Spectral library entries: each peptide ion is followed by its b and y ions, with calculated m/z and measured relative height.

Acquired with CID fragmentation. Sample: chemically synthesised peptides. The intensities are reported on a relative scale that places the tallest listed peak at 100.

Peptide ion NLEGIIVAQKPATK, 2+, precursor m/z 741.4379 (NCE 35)
228.134	6	b2
248.160	5	y2
319.198	3	y3
357.177	7	b3
372.224	2	y7(2+)
414.198	15	b4
416.250	50	y4
421.758	2	y8(2+)
478.300	7	y9(2+)
527.282	24	b5
534.842	3	y10(2+)
544.345	24	y5
563.353	23	y11(2+)
582.343	2	b11(2+)
627.874	64	y12(2+)
640.366	21	b6
668.385	8	b13(2+)
672.404	24	y6
684.417	14	y13(2+)
810.472	10	b8
842.509	78	y8
938.531	18	b9
955.594	100	y9
1066.625	14	b10
1068.678	8	y10
1125.699	35	y11
1163.678	1	b11
1234.715	5	b12
1254.742	15	y12
1335.763	7	b13

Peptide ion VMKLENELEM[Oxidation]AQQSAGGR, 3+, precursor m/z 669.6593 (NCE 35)
231.116	3	b2
232.140	6	y2
288.148	5	y6(2+)
289.162	31	y3
301.173	2	b5(2+)
352.178	4	y7(2+)
358.194	5	b6(2+)
359.211	9	b3
360.199	41	y4
387.696	1	y8(2+)
422.715	4	b7(2+)
447.231	91	y5
461.214	21	y9(2+)
472.295	5	b4
479.257	7	b8(2+)
525.735	15	y10(2+)
543.779	19	b9(2+)
575.290	100	y6
582.277	12	y11(2+)
601.338	22	b5
617.296	44	b10(2+)
646.799	13	y12(2+)
652.815	45	b11(2+)
703.348	64	y7
715.381	9	b6
716.844	89	b12(2+)
768.341	8	y14(2+)
774.385	32	y8
780.873	91	b13(2+)
824.389	56	b14(2+)
844.423	12	b7
859.908	42	b15(2+)
888.419	27	b16(2+)
916.930	10	b17(2+)
921.421	19	y9
954.451	2	y17(2+)
957.507	15	b8
1050.463	7	y10
1086.550	19	b9
1163.547	3	y11
1233.585	6	b10
1304.622	11	b11
1432.681	5	b12

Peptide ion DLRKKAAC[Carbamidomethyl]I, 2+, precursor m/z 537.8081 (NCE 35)
229.118	1	b2
292.133	6	y2
385.219	2	b3
392.245	2	b7(2+)
423.753	11	y7(2+)
434.207	2	y4
472.261	19	b8(2+)
480.295	100	y8(2+)
513.314	3	b4
562.302	3	y5
641.409	6	b5
690.397	2	y6
712.446	2	b6
783.484	7	b7

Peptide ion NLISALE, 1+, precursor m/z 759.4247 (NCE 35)
228.134	1	b2
261.145	3	y2
341.218	12	b3
419.214	10	y4
428.250	8	b4
499.287	31	b5
532.298	12	y5
612.372	100	b6
645.382	2	y6

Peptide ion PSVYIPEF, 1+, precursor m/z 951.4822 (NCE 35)
284.160	4	b3
392.182	22	y3
447.224	26	b4
505.266	5	y4
560.308	100	b5
657.361	4	b6
668.329	2	y5
767.397	1	y6
786.403	14	b7

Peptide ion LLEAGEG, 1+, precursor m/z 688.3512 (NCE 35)
227.175	7	b2
262.103	1	y3
333.140	9	y4
356.218	10	b3
427.255	20	b4
462.183	17	y5
484.277	21	b5
575.267	5	y6
613.319	100	b6

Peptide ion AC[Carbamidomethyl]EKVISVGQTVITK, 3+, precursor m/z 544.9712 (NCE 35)
232.075	7	b2
248.160	9	y2
281.184	1	y5(2+)
345.213	7	y6(2+)
351.186	6	b6(2+)
361.118	14	b3
373.724	12	y7(2+)
394.702	9	b7(2+)
423.258	24	y8(2+)
444.236	24	b8(2+)
460.313	17	y4
466.774	18	y9(2+)
472.747	20	b9(2+)
489.213	5	b4
523.316	11	y10(2+)
536.776	16	b10(2+)
561.361	27	y5
572.850	3	y11(2+)
587.300	10	b11(2+)
588.281	12	b5
636.898	15	y12(2+)
689.419	37	y6
693.376	17	b13(2+)
701.365	79	b6
743.900	17	b14(2+)
746.441	100	y7
781.435	2	y14(2+)
788.397	31	b7
845.509	11	y8
887.466	22	b8
932.541	12	y9
944.487	4	b9

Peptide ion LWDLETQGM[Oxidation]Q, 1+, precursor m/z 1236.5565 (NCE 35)
351.133	3	y3
415.198	10	b3
479.192	18	y4
528.282	9	b4
580.240	91	y5
657.324	20	b5
709.282	22	y6
758.372	26	b6
822.366	23	y7
886.430	98	b7
937.393	20	y8
943.452	30	b8
1090.487	100	b9
1123.472	2	y9

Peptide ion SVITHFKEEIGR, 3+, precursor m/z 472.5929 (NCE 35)
175.119	4	y1
187.108	9	b2
232.140	3	y2
300.192	1	b3
343.187	3	b6(2+)
345.224	4	y3
366.206	3	y6(2+)
401.239	6	b4
439.740	7	y7(2+)
508.270	16	y8(2+)
536.277	4	b9(2+)
538.298	1	b5
558.793	22	y9(2+)
592.819	1	b10(2+)
603.310	12	y5
615.336	100	y10(2+)
621.330	3	b11(2+)
664.870	4	y11(2+)
731.405	1	y6
878.473	1	y7